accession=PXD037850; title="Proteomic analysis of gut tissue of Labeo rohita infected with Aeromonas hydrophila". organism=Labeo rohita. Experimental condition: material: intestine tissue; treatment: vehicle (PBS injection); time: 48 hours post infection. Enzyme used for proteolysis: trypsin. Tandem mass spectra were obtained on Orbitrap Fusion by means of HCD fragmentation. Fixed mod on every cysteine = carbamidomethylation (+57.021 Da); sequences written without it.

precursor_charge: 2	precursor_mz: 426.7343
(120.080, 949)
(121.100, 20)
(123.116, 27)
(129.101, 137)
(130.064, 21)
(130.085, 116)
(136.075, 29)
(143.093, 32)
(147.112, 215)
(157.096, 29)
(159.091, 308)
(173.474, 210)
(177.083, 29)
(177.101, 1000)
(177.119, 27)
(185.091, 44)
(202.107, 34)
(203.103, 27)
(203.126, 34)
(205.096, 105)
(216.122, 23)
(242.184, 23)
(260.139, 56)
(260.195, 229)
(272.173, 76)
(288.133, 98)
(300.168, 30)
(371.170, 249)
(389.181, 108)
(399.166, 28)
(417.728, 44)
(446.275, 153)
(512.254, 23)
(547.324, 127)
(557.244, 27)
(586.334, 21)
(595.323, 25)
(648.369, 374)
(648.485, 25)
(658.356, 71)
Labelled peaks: 147.112: y1 +K, 260.195: y2 +L, 446.275: y3 +W, 547.324: y4 +T, 648.369: y5 +T, 205.096: b2 +GF, 129.101: y1-H2O, 130.085: y1-NH3, 242.184: y2-H2O, 288.133: b3-H2O, 389.181: b4-H2O, 177.101: a2, 417.728: parent-H2O 2+, 185.091: internal TT-H2O, 203.103: internal TT, 272.173: internal WL-CO, 300.168: internal WL, 120.080: imm F, 159.091: imm W
Best candidate: GFTTWLK
Confidence in the match: secure
Modifications: none
Chemical formula: C42H61N9O10
Calculated monoisotopic mass: 851.4541 Da
Organism: Labeo rohita
Neutral mass: 851.454 Da
Residues whose order the peaks leave open: G1-F2